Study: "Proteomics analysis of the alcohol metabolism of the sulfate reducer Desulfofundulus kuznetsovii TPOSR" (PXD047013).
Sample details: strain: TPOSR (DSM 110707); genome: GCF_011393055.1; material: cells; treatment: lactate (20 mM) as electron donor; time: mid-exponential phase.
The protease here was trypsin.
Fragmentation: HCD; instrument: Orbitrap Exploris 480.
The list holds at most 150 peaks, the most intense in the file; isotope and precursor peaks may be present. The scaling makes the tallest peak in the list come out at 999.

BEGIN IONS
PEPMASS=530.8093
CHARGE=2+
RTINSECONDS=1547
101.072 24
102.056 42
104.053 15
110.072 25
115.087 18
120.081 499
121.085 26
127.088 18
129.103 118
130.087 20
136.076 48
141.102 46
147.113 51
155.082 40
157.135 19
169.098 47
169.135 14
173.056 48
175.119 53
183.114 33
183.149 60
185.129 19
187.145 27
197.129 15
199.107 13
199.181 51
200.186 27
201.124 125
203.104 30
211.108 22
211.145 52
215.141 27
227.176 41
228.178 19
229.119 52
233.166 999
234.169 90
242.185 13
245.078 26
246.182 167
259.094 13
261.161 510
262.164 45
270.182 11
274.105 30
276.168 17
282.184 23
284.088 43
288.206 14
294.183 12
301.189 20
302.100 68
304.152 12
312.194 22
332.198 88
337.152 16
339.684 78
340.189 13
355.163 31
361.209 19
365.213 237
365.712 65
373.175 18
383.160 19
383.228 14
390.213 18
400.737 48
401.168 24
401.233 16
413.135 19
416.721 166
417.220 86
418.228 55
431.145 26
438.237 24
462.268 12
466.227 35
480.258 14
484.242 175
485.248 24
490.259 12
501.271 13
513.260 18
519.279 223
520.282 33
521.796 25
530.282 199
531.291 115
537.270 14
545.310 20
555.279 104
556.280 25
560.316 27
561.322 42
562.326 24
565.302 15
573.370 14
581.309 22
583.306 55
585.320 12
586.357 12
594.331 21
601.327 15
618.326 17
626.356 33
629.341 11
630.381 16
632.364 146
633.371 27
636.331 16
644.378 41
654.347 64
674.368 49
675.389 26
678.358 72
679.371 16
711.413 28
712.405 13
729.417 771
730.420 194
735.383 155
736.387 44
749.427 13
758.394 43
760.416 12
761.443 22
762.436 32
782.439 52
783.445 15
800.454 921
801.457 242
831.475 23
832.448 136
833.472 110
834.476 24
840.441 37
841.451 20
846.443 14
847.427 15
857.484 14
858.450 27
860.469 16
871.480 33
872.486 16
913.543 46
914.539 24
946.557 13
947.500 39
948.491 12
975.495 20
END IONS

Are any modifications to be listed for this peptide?
No modifications to list.

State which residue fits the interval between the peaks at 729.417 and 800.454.
Between the peaks lies a gap of 71.037, matching alanine (A), for which the residue mass is 71.037.

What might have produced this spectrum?
FIAPLTGDVK [confident]

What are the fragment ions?
120.08  immonium F
121.09  immonium F isotope
129.10  y1-H2O
130.09  y1-NH3
141.10  int(AP-CO)
147.11  y1
157.14  int(IA-CO)
169.10  int(AP)
173.06  int(GD)
183.15  int(PL-CO)
185.13  int(IA)
187.15  int(LT-CO)
197.13  int(LT-H2O)
211.15  int(PL)
215.14  int(LT)
233.17  a2
234.17  a2 isotope
246.18  y2
261.16  b2
262.16  b2 isotope
274.11  int(TGD)
282.18  int(IAP)
294.18  int(PLT-H2O)
312.19  int(PLT)
332.20  b3
361.21  y3
365.21  y7++
365.71  y7++ isotope
373.18  int(TGDV)
383.23  int(APLT)
484.24  int(PLTGD)
485.25  int(PLTGD) isotope
501.27  y5-H2O
519.28  y5
520.28  y5 isotope
632.36  y6
633.37  y6 isotope
711.41  y7-H2O
729.42  y7
730.42  y7 isotope
782.44  y8-H2O
783.45  y8-H2O isotope
800.45  y8
801.46  y8 isotope
913.54  y9
914.54  y9 isotope

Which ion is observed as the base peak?
mz=233.166; ion=a2; description=the first 2 residues (FI), charge 1+, minus CO

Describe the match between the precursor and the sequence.
Taking 530.8055 as the calculated m/z, the error equals +7.2 ppm.

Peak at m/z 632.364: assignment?
The peak at m/z 632.364 comes from y6, that is, the last 6 residues (LTGDVK), charge 1+.

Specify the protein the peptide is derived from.
ABC transporter substrate-binding protein (GFC01_16460, A0A6N7IW90, Desulfofundulus thermobenzoicus), residues 48 to 57 (shared; other genes: 1).